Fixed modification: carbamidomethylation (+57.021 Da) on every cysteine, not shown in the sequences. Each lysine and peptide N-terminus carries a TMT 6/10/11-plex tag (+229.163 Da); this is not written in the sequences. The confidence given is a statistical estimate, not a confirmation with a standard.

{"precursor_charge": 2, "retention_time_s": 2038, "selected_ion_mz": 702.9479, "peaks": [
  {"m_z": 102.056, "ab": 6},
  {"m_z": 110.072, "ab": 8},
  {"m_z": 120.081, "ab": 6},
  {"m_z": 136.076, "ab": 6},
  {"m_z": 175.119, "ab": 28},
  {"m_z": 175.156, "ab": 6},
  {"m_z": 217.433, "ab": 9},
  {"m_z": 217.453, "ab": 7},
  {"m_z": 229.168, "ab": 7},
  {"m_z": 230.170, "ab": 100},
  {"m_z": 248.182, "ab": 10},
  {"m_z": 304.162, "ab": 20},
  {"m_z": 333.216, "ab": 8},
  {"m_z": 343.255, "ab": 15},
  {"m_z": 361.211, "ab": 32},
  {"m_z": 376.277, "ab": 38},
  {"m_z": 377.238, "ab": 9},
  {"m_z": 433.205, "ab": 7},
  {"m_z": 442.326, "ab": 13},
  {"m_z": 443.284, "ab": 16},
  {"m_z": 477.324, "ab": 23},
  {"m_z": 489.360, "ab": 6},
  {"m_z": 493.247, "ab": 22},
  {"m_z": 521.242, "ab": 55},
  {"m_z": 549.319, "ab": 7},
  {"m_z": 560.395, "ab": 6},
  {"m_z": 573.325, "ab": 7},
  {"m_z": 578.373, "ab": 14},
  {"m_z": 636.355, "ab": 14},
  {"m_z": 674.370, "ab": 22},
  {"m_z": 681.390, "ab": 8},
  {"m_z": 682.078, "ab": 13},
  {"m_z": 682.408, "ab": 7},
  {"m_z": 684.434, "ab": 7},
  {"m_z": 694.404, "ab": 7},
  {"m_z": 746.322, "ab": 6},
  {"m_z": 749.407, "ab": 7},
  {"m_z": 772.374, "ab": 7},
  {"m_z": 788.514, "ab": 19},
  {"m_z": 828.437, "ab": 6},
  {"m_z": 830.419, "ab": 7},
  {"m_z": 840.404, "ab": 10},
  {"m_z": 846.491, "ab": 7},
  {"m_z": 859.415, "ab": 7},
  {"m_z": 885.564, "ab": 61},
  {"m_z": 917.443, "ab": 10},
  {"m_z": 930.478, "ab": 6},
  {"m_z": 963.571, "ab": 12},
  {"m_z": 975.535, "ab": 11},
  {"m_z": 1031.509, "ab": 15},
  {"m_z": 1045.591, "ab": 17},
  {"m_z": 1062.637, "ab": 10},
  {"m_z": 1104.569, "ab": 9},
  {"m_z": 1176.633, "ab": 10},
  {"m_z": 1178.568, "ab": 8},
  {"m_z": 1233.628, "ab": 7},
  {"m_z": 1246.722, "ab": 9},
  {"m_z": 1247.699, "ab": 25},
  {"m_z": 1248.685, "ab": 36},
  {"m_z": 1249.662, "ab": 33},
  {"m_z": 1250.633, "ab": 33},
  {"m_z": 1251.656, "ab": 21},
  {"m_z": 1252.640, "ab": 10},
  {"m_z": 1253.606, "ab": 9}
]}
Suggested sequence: LVTSSQALK
Reliability: very likely
Formula: C57[13C]8H115N13[15N]2O18 | Error: +4.2 ppm | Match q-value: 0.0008 | Measured neutral mass: 1403.881 Da
Explained peaks:
376.277: y1
489.360: y2
560.395: y3
963.571: y7
1062.637: y8
343.255: b1
442.326: b2
230.170: intact tag
Probably co-isolated: MCPPLTTK (2+), giving y2 477.324, b2 521.242, y3 578.373, y5 788.514, b5 828.437, y6 885.564, y7 1045.591

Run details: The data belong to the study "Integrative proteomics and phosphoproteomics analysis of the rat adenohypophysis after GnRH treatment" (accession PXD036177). Origin (species): Rattus norvegicus. Recorded for this sample: material: adenohypophysis; multiplexed conditions: negative control and GnRH (gonadorelin) treated. The digest was prepared with trypsin. Spectra from Q Exactive HF, fragmentation method HCD.